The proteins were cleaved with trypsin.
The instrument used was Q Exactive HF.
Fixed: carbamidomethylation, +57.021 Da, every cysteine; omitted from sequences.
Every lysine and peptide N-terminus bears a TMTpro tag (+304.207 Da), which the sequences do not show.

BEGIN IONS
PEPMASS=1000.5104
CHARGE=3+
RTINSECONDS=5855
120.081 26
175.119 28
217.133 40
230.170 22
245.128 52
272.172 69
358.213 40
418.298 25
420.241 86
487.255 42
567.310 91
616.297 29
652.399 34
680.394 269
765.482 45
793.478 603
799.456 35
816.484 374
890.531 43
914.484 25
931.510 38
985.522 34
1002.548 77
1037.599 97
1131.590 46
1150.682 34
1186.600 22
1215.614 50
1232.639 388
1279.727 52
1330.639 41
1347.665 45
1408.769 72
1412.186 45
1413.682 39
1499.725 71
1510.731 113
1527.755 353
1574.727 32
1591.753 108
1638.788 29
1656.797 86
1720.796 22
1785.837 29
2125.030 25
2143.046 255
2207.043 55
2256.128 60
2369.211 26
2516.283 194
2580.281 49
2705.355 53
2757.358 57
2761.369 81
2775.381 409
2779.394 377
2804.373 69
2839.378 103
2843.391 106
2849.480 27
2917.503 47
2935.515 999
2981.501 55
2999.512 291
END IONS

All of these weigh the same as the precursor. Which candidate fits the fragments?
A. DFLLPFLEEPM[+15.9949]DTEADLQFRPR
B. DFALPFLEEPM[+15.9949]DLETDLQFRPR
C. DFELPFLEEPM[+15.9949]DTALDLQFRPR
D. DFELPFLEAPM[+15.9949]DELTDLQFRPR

DFLLPFLEEPM[+15.9949]DTEADLQFRPR, labeled A. The counts of b and y ions that match are 21 for A, 7 for B, 7 for C and 7 for D.

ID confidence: 0.99
Fragment assignments: 120.081 [imm F], 175.119 [y1], 217.133 [internal-PF-28], 245.128 [internal-PF], 272.172 [y2], 358.213 [internal-LPF], 420.241 [b1], 487.255 [internal-PFLE], 567.310 [b2], 616.297 [internal-PFLEE], 652.399 [a3], 680.394 [b3], 765.482 [a4], 793.478 [b4], 799.456 [y6-17], 816.484 [y6], 890.531 [b5], 914.484 [y7-17], 931.510 [y7], 985.522 [y8-17], 1002.548 [y8], 1037.599 [b6], 1131.590 [y9], 1150.682 [b7], 1215.614 [y10-17], 1232.639 [y10], 1279.727 [b8], 1330.639 [y11-17], 1347.665 [y11], 1408.769 [b9], 1527.755 [y13-64], 1574.727 [y13-17], 1591.753 [y13], 1656.797 [y14-64], 1720.796 [y14], 1785.837 [y15-64], 2143.046 [y18-64], 2207.043 [y18], 2256.128 [y19-64], 2369.211 [y20-64], 2516.283 [y21-64], 2580.281 [y21], 2999.512 [precursor]